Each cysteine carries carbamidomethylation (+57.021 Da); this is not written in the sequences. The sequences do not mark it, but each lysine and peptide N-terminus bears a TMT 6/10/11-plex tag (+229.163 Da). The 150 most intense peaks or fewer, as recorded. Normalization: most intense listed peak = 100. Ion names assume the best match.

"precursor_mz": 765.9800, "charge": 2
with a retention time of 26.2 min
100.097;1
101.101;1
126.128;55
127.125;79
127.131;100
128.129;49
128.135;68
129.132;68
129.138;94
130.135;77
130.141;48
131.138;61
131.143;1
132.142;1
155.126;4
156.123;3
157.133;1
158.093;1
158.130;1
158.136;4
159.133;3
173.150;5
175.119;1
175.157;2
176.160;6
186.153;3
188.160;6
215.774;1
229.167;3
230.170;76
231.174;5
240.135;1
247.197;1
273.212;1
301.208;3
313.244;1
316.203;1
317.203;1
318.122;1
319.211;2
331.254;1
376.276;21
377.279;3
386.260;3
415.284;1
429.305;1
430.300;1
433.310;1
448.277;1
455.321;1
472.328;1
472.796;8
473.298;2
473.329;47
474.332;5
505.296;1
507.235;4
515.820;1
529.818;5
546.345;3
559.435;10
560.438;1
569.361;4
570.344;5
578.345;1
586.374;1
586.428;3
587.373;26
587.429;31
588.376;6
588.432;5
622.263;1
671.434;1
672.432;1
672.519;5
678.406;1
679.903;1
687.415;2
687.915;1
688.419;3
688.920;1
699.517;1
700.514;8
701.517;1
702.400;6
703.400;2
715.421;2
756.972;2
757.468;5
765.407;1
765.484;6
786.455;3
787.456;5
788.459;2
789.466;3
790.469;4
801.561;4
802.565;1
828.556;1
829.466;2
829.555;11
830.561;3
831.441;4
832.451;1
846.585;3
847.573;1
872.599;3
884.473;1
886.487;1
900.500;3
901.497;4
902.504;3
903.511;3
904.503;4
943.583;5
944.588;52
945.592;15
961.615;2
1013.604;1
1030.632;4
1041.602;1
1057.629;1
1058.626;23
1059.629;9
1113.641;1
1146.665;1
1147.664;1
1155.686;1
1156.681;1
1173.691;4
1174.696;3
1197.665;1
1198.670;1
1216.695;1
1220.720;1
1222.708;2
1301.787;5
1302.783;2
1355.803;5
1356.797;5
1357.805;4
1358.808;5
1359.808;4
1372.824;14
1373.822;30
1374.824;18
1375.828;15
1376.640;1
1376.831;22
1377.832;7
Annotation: y1+ +K 376.276; y2+ +P 473.329; y3+ +N 587.373; y4+ +D 702.400; y5+ +E 831.441; b1+ +K 587.429; b2+ +L 700.514; b3+ +E 829.555; b4+ +D 944.588; b4++ 472.796; b5+ +N 1058.626; b5++ 529.818; b6+ +P 1155.686; b6++ 578.345; y2-H2O+ 455.321; y3-H2O+ 569.361; y3-NH3+ 570.344; b5-NH3+ 1041.602; a1+ 559.435; a2+ 672.519; a3+ 801.561; a5+ 1030.632; prec-H2O++ 756.972; prec-NH3++ 757.468; tag ion 230.170; reporter ion 126.128; reporter ion 127.125; reporter ion 127.131; reporter ion 128.129; reporter ion 128.135; reporter ion 129.132; reporter ion 129.138; reporter ion 130.135; reporter ion 130.141; reporter ion 131.138; reporter ion 131.143; reporter ion iso1 132.142; tag ion iso1 231.174; y1+ iso1 377.279; b4++ iso1 473.298; y2+ iso1 474.332; a1+ iso1 560.438; y3+ iso1 588.376; b1+ iso1 588.432; b2+ iso1 701.517; y4+ iso1 703.400; a3+ iso1 802.565; b3+ iso1 830.561; y5+ iso1 832.451; b4+ iso1 945.592; b5+ iso1 1059.629; b6+ iso1 1156.681
Best match: KLEDNPK
Confidence in the match: 99%
Other possibilities: -
Mods: only the fixed ones; Chemical formula: C60[13C]12H122N13[15N]3O19; From protein: Elongation factor 1-alpha 2 (Eef1a2, P62631); Protein's organism: Mus musculus; Measured neutral mass: 1529.945 Da; Stretches of unproven order: none

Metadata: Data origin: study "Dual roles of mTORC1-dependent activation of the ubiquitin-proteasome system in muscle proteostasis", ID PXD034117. Sample from Mus musculus. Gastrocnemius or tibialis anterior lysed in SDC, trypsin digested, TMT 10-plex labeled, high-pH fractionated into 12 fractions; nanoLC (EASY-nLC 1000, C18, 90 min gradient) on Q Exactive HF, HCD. Sample details: material: skeletal muscle. Proteins were cut into peptides with trypsin. Measured on Q Exactive HF.